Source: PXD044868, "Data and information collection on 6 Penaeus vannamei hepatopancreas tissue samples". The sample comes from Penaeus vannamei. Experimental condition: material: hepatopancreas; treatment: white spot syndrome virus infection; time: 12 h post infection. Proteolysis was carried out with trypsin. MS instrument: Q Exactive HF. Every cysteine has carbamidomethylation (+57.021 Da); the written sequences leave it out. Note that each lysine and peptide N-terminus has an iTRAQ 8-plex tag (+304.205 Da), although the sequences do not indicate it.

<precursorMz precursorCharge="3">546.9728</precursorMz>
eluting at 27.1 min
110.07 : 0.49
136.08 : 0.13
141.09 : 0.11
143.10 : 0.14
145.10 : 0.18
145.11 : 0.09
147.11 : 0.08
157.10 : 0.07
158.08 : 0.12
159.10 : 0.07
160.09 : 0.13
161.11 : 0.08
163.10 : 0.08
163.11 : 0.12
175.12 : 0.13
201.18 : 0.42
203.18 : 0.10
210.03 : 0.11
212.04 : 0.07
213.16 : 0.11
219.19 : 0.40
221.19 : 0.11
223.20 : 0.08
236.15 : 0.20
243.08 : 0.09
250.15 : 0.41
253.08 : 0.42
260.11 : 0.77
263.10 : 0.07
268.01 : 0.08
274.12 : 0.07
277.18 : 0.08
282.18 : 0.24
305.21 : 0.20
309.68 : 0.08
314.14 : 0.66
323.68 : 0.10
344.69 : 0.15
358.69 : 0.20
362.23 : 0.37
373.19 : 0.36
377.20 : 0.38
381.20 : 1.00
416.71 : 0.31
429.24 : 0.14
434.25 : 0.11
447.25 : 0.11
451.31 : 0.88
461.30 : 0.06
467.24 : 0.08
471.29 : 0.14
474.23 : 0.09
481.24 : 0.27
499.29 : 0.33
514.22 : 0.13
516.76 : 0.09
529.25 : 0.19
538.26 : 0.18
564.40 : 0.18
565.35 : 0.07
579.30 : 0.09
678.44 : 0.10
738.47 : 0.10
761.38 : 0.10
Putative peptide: GHFDAENIK
Chance of being right: 0.99
Intensity explained: 40% | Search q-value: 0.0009 | Protein: Spectrin alpha chain (C7M84_018870, A0A3R7LUE4) | Residues: 752-760 | Stretches of unproven order: none
Explained peaks:
110.07 : 0.49 [imm. H]
136.08 : 0.13 [unassigned]
141.09 : 0.11 [unassigned]
143.10 : 0.14 [unassigned]
145.10 : 0.18 [unassigned]
145.11 : 0.09 [unassigned]
147.11 : 0.08 [unassigned]
157.10 : 0.07 [unassigned]
158.08 : 0.12 [unassigned]
159.10 : 0.07 [unassigned]
160.09 : 0.13 [unassigned]
161.11 : 0.08 [unassigned]
163.10 : 0.08 [unassigned]
163.11 : 0.12 [unassigned]
175.12 : 0.13 [unassigned]
201.18 : 0.42 [unassigned]
203.18 : 0.10 [unassigned]
210.03 : 0.11 [unassigned]
212.04 : 0.07 [unassigned]
213.16 : 0.11 [unassigned]
219.19 : 0.40 [unassigned]
221.19 : 0.11 [unassigned]
223.20 : 0.08 [unassigned]
236.15 : 0.20 [unassigned]
243.08 : 0.09 [unassigned]
250.15 : 0.41 [b2++]
253.08 : 0.42 [unassigned]
260.11 : 0.77 [unassigned]
263.10 : 0.07 [unassigned]
268.01 : 0.08 [unassigned]
274.12 : 0.07 [unassigned]
277.18 : 0.08 [unassigned]
282.18 : 0.24 [unassigned]
305.21 : 0.20 [tag ion]
309.68 : 0.08 [unassigned]
314.14 : 0.66 [unassigned]
323.68 : 0.10 [b3++]
344.69 : 0.15 [unassigned]
358.69 : 0.20 [unassigned]
362.23 : 0.37 [b1]
373.19 : 0.36 [unassigned]
377.20 : 0.38 [unassigned]
381.20 : 1.00 [b4++]
416.71 : 0.31 [b5++]
429.24 : 0.14 [unassigned]
434.25 : 0.11 [unassigned]
447.25 : 0.11 [unassigned]
451.31 : 0.88 [y1]
461.30 : 0.06 [unassigned]
467.24 : 0.08 [unassigned]
471.29 : 0.14 [a2]
474.23 : 0.09 [unassigned]
481.24 : 0.27 [b6++]
499.29 : 0.33 [b2]
514.22 : 0.13 [unassigned]
516.76 : 0.09 [unassigned]
529.25 : 0.19 [b7-H2O++]
538.26 : 0.18 [b7++]
564.40 : 0.18 [y2]
565.35 : 0.07 [unassigned]
579.30 : 0.09 [unassigned]
678.44 : 0.10 [y3]
738.47 : 0.10 [unassigned]
761.38 : 0.10 [b4]